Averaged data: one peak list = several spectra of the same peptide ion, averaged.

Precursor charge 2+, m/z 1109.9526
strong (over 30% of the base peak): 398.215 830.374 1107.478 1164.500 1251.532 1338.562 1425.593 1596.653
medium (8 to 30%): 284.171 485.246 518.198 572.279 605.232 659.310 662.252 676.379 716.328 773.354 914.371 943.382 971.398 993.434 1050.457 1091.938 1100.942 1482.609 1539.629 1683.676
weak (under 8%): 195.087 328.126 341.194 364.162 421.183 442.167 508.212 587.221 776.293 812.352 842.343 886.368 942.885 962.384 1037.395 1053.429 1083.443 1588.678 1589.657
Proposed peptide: GGYGGGSSGGGSSSGGGYGGGSSSGGHK
Chance of being right: 99%
Modifications: none; Chemical formula: C86H127N31O39; Theoretical neutral mass: 2217.8907 Da; Intensity explained: 91%; Cleavages seen: 23 of 27; Protein match: Keratin, type I cytoskeletal 10 (KRT10, P13645); Residues: 540-567; Taxon: Homo sapiens; Order not fixed by the main ion series: G1-Y3, G6-S7, H27-K28
Fragment annotation:
195.087	GH internal
284.171	y2
341.194	y3
398.215	y4
485.246	y5
518.198	b7-H2O
572.279	y6
605.232	b8-H2O
659.310	y7
662.252	b9-H2O
716.328	y8
773.354	y9
776.293	b11-H2O
812.352	y10-H2O
830.374	y10
842.343	y21^2+
914.371	y23^2+
942.885	y24^2+
943.382	y24^2+ isotope
962.384	y25-H2O^2+
971.398	y25^2+
993.434	y11
1037.395	b14-H2O
1050.457	y12
1100.942	parent-H2O^2+
1107.478	y13
1164.500	y14
1251.532	y15
1338.562	y16
1425.593	y17
1482.609	y18
1539.629	y19
1596.653	y20
1683.676	y21

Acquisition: The sample was obtained from Homo sapiens. The peptide ions were fragmented by HCD.